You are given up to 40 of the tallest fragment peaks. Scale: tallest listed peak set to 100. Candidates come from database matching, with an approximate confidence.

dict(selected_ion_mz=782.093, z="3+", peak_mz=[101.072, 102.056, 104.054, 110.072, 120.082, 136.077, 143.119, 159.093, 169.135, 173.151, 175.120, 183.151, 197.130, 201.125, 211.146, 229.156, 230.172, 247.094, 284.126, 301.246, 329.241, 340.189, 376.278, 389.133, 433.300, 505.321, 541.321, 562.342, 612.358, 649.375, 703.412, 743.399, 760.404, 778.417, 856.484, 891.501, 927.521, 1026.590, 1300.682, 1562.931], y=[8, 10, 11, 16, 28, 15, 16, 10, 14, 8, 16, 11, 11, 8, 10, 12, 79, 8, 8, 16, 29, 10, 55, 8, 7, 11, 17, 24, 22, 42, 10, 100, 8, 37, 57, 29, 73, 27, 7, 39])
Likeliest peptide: (tmt)-VPDAMIAVANNQLESGQ(deam)K(tmt)
Est. probability: 99%
Molecular formula: C95[13C]8H172N24[15N]2O33S
Theoretical neutral mass: 2343.2510 Da
Share of listed intensity explained: 72%
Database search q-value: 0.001
Residues whose order the peaks leave open: P2-D3, A9-Q12
Peak labels:
743.399: b5
230.172: whole tag
927.521: b7
856.484: b6
376.278: y1
649.375: y4
778.417: y5
891.501: y6
329.241: b1
1026.590: b8
562.342: y3
612.358: b4
541.321: b3
301.246: a1
104.054: imm M
505.321: y2
102.056: imm E
760.404: y5-H2O
284.126: int PDA
101.072: imm Q
1300.682: y10-H2O

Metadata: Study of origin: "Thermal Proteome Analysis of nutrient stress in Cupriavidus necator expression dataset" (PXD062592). Biological source: Cupriavidus necator H16. The sample: strain: H16; material: cells. The enzyme used for digestion was trypsin. Instrument used: Q Exactive. Peaks come from MaxQuant's processed lists, in which most multiply charged fragments are given as 1+.